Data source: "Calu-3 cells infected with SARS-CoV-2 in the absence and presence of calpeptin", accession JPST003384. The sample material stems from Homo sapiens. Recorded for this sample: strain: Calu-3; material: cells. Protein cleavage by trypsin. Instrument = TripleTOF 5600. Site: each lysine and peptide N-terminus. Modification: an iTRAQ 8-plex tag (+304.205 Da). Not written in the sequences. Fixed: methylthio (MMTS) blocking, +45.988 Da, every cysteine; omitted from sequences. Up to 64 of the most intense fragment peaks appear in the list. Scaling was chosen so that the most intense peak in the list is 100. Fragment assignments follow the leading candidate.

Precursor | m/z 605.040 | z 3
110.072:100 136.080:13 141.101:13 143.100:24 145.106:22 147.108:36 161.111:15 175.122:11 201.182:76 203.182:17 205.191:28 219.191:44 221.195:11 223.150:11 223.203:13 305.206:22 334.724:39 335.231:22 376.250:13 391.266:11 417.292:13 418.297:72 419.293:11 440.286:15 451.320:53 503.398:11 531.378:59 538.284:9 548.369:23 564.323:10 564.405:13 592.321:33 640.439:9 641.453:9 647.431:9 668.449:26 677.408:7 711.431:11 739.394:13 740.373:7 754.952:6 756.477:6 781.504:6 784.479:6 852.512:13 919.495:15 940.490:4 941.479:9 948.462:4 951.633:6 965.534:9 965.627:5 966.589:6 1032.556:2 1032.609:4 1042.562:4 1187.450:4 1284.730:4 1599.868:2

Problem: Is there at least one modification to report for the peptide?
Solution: No modifications to list.

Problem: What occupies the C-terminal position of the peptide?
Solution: Lysine, i.e. K.

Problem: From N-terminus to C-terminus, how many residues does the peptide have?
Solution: 11 residues in total.

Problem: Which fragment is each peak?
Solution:
ion	m/z
y1 +K	451.320
y2 +P	548.369
y7	1032.609
b1 +I	418.297
b2 +L	531.378
b3 +H	668.449
b3^2	334.724
b4^2 +L	391.266
b6 +LG	951.633
a3	640.439
H immonium	110.072

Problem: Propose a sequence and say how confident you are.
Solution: ILHLLGQEGPK, probability 0.90

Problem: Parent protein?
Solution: Coatomer subunit gamma-1 (COPG1, Q9Y678), residues 455 to 465.

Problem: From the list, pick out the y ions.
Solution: y1, y2 and y7.